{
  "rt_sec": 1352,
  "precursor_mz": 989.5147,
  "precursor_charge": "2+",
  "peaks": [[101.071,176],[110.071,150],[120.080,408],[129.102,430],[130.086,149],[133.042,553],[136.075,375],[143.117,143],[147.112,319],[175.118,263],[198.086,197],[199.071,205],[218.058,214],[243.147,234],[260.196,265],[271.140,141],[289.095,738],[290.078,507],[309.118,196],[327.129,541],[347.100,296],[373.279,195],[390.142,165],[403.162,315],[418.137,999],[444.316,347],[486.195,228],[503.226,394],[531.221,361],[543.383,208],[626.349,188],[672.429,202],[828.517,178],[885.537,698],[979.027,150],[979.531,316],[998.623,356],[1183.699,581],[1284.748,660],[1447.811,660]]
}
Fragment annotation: y(1) +K = 147.112, y(2) +L = 260.196, y(3) +L = 373.279, y(4) +A = 444.316, y(5) +V = 543.383, y(6) +E = 672.429, y(8) +GV = 828.517, y(9) +G = 885.537, y(10) +I = 998.623, y(12) +GQ = 1183.699, y(13) +T = 1284.748, y(14) +Y = 1447.811, b(3) +AGC(+57.02) = 289.095, b(4) +E = 418.137, b(5) +I = 531.221, y(1)-H2O = 129.102, y(1)-NH3 = 130.086, a(2) = 101.071, a(4) = 390.142, a(5) = 503.226, int(GC(+57.02)) = 218.058, int(C(+57.02)E) = 290.078, int(GC(+57.02)E) = 347.100, int(C(+57.02)EI) = 403.162, immonium C(cam) = 133.042, immonium Y = 136.075
Candidates: {"AGC(+57.02)EIYTGQIGGVEVALLK": "almost certain, 99%"}
Modified residues: carbamidomethylation on C3
Molecular formula: C87H144N22O28S
Bonds covered: 14 of 18
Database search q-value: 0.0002

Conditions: The protease used was trypsin. Setup: Q Exactive HF, HCD.